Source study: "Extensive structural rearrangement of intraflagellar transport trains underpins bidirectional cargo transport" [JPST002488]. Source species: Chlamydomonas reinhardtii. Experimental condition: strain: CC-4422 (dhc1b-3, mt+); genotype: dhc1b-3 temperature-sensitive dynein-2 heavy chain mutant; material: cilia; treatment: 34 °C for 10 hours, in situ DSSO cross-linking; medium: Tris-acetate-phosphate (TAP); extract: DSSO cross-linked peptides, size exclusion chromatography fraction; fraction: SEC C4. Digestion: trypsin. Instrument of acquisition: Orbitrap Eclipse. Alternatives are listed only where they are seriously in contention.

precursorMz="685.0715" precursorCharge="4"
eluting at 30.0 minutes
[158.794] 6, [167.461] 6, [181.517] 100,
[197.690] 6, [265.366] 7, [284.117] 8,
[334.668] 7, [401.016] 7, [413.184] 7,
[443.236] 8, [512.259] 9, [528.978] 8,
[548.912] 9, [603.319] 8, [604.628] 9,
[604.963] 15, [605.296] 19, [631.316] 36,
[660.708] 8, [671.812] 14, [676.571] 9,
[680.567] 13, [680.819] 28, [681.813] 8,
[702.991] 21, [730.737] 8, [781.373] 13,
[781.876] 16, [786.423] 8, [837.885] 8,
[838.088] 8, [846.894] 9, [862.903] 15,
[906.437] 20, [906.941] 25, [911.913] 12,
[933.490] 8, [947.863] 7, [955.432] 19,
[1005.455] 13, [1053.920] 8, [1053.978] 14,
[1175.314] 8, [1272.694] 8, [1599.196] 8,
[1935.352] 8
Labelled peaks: 781.373 -> y13++, 846.894 -> y14++, 1005.455 -> y17++, 1053.978 -> y18++, 702.991 -> y18+++, 443.236 -> b5, 631.316 -> b7, 837.885 -> y14-H2O++, 512.259 -> b6-H2O, 603.319 -> a7, 680.567 -> precursor-H2O++++, 680.819 -> precursor-NH3++++, 781.876 -> y13++ 13C
Proposed peptides:
1. RGASASTPTSEMPRPNYPNDWSTSK [60%]
Neutral mass: 2736.257 Da